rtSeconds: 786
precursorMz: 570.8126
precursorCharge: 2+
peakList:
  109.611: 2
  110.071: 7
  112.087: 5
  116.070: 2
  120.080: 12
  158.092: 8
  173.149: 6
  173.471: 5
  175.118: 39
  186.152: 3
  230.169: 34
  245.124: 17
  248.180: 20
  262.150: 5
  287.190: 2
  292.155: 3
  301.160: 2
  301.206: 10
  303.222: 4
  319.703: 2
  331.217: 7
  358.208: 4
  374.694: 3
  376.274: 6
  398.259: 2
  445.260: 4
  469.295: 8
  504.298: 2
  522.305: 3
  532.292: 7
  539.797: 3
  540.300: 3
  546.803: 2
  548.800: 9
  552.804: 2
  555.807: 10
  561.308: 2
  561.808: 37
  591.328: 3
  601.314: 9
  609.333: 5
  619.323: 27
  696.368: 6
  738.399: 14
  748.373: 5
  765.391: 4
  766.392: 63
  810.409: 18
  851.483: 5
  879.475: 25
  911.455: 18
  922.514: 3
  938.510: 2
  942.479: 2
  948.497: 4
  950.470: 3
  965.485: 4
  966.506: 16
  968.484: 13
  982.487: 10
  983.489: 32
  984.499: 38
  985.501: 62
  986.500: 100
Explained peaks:
  112.087 imm. R-NH3
  120.080 imm. F
  158.092 y1-NH3
  175.118 y1
  230.169 tag ion
  245.124 y2-NH3
  262.150 y2
  303.222 a1
  331.217 b1
  358.208 y3-NH3
  445.260 b2
  504.298 a3
  522.305 y4
  532.292 b3
  561.808 p-H2O^2
  591.328 y5-H2O
  601.314 b4-H2O
  609.333 y5
  619.323 b4
  696.368 y6
  738.399 a5
  766.392 b5
  810.409 y7
  851.483 a6
  879.475 b6
  938.510 a7
  948.497 b7-H2O
  966.506 b7
Best match: (+229.16)-TNSSFISR
Confidence in the match: secure
Runners-up: n/a
Modifications: a TMT 6/10/11-plex tag on the N-terminus | Formula: C46[13C]4H82N13[15N]O16 | Explained intensity: 48% | Bond coverage: 7 of 7 | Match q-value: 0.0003 | Organism: Chaetomium thermophilum | Stretches of unproven order: none

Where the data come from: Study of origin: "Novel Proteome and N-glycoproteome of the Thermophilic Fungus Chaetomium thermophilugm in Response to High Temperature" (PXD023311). Sample origin: Thermochaetoides thermophila. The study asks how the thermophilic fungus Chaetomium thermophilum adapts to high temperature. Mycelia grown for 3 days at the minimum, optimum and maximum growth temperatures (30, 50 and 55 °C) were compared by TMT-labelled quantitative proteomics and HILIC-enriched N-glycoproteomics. Conditions of this sample: strain: CGMCC 3.17990; material: mycelium; medium: CCM medium; time: 3 days growth; temperature: 30, 50 and 55 °C mixed in one TMT set; fraction: 18. Digested with trypsin. Mass spectrometer Q Exactive Plus, fragmentation HCD.